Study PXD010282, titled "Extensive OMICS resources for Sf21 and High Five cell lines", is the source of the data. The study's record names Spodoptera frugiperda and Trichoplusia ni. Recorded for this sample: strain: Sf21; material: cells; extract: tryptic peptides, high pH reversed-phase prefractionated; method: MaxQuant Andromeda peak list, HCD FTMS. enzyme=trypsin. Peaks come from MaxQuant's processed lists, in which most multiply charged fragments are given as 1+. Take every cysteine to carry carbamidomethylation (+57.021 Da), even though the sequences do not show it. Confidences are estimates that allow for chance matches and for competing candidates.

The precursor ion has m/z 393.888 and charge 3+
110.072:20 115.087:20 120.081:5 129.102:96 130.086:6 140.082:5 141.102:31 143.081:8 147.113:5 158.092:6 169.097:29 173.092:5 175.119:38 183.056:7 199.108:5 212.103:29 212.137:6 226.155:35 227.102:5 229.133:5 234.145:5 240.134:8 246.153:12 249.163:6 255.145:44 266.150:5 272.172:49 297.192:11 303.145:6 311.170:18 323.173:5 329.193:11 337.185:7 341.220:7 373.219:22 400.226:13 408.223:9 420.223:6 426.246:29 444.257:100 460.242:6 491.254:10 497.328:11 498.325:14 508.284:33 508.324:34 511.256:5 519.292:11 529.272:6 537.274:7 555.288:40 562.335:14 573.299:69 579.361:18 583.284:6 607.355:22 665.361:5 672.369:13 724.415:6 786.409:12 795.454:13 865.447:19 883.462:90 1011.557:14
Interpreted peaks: 175.119 = y1, 272.172 = y2, 373.219 = y3, 444.257 = y4, 573.299 = y5, 672.369 = y6, 786.409 = y7, 883.462 = y8, 1011.557 = y9, 169.097 = b2, 297.192 = b3, 508.284 = b5, 607.355 = b6, 158.092 = y1-NH3, 255.145 = y2-NH3, 426.246 = y4-H2O, 555.288 = y5-H2O, 865.447 = y8-H2O, 141.102 = a2, 579.361 = a6, 173.092 = int AT, 199.108 = int TP, 212.103 = int PN, 226.155 = int PK, 311.170 = int PNV, 665.361 = int PKPNVE
Top candidate: APKPNVEATPR [0.99]
Backbone bonds with an ion: 9 of 10
Source protein: SFRICE_039347 (SFRICE_039347, A0A2H1WXE0)
Location: 84-94
Taxon: Spodoptera frugiperda
Measured neutral mass: 1178.642 Da